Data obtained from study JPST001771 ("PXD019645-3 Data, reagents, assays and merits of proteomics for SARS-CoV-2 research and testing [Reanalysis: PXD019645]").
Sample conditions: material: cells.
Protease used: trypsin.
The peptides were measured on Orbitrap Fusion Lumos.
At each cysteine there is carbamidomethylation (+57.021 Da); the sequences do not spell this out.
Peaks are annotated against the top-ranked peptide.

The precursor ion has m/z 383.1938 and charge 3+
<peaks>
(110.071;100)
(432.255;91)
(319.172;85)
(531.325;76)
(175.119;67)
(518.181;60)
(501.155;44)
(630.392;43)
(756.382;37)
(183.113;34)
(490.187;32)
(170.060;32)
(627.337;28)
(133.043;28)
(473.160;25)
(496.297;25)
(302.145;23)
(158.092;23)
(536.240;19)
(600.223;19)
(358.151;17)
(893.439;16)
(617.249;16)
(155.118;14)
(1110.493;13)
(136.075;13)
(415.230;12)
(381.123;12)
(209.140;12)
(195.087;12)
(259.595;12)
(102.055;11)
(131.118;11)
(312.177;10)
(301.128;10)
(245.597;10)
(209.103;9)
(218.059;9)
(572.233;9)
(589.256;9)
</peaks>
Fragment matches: Imm-H at 110.071; a1+ at 133.043; Imm-Y at 136.075; y1-NH3+ at 158.092; y1+ at 175.119; b2+ at 218.059; b4++ at 259.595; YH internal at 301.128; y3-NH3+ at 302.145; y3+ at 319.172; GYH internal at 358.151; b3+ at 381.123; y4-NH3+ at 415.230; y4+ at 432.255; a4+ at 490.187; b4+ at 518.181; y5+ at 531.325; a5+ at 589.256; b5+ at 617.249; y6+ at 630.392
Peptide: CGYHVVIGSR - secure, 99%
Calculated mass: 1146.5604 Da; Cleavages seen: 7 of 9; Precursor neutral mass: 1146.560 Da